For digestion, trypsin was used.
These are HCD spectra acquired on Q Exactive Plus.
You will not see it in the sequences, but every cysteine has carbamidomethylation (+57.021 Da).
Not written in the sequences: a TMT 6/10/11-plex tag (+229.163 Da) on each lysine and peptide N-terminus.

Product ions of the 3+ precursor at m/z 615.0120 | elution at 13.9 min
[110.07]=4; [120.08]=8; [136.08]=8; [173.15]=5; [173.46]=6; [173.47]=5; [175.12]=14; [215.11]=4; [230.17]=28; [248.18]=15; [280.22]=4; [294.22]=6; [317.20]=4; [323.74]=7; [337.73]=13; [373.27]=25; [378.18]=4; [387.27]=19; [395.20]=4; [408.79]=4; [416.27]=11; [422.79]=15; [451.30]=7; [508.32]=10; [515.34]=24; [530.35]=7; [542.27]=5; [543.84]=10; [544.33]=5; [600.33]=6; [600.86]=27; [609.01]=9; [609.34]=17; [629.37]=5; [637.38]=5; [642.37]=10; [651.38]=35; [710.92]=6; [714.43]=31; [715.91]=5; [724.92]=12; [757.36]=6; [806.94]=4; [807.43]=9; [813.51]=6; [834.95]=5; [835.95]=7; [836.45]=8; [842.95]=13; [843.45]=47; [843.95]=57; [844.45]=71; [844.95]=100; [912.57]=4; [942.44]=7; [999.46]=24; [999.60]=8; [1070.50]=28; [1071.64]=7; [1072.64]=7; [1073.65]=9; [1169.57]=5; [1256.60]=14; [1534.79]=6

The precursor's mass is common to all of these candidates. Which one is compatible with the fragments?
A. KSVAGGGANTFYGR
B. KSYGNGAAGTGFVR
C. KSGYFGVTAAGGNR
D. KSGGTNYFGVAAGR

A. For the b and y ions, the match counts are 20 for A, 6 for B, 6 for C and 6 for D.

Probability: 99%
Marked peaks: y1 +R 175.12 | y3 +YG 395.20 | y4 +F 542.27 | y6 +NT 757.36 | y9 +GGA 942.44 | y10 +G 999.46 | y11 +A 1070.50 | y12 +V 1169.57 | y13 +S 1256.60 | b1(2+) +K 294.22 | b2(2+) +S 337.73 | b3(2+) +V 387.27 | b4(2+) +A 422.79 | b5(2+) +G 451.30 | b7(2+) +GG 508.32 | b8(2+) +A 543.84 | b9(2+) +N 600.86 | b10(2+) +T 651.38 | b11(2+) +F 724.92 | b13(2+) +YG 834.95 | y2-NH3 215.11 | y3-NH3 378.18 | b10-H2O(2+) 642.37 | b11-H2O(2+) 715.91 | precursor-H2O(3+) 609.01 | precursor-NH3(3+) 609.34 | immonium F 120.08 | immonium Y 136.08 | cleaved tag 230.17